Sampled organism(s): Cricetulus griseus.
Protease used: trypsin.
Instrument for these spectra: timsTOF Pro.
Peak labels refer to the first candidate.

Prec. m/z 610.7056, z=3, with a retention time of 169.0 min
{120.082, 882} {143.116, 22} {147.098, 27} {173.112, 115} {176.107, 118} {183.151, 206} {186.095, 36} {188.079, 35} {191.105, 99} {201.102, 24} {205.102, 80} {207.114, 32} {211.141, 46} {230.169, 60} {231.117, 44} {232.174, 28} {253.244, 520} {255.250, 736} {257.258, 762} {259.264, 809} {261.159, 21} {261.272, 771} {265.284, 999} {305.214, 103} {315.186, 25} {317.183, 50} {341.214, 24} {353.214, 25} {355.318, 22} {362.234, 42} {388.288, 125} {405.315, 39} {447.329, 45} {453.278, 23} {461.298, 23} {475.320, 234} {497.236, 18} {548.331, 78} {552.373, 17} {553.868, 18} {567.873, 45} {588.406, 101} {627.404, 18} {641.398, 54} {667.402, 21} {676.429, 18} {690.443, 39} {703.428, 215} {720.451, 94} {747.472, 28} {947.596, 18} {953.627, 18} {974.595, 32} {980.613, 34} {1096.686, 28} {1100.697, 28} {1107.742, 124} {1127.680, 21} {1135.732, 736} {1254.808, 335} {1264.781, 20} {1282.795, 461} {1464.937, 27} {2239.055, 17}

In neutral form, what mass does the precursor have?
1829.095 Da. Working: subtract the proton mass 1.00728 from the m/z, then multiply by 3.

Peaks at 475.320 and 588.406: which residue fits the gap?
Observed 113.086, residue mass 113.084, matched to leucine or isoleucine (L/I).

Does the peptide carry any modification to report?
Yes. To be listed: a TMTpro tag on the N-terminus and a TMTpro tag on K5.

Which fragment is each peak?
y2+ +TA 191.105, y7+ 1127.680, b1+ +(tmtpro)-G 362.234, b2+ +L 475.320, b3+ +L 588.406, b4+ +D 703.428, b5+ +K(tmtpro) 1135.732, b6+ +F 1282.795, b7++ +P 690.443, b6-H2O+ 1264.781, a2+ 447.329, a5+ 1107.742, a6+ 1254.808, imm(F) 120.082, whole tag 305.214

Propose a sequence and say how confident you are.
(tmtpro)-GLLDK(tmtpro)FPLFTA
Reliability: almost certain
Alternatives: none close

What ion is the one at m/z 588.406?
The identity of the m/z 588.406 peak is b3+: the first 3 residues (GLL), charge 1+.

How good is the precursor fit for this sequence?
With a calculated m/z of 610.7055, the error comes to +0.1 ppm.

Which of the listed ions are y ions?
y2 and y7.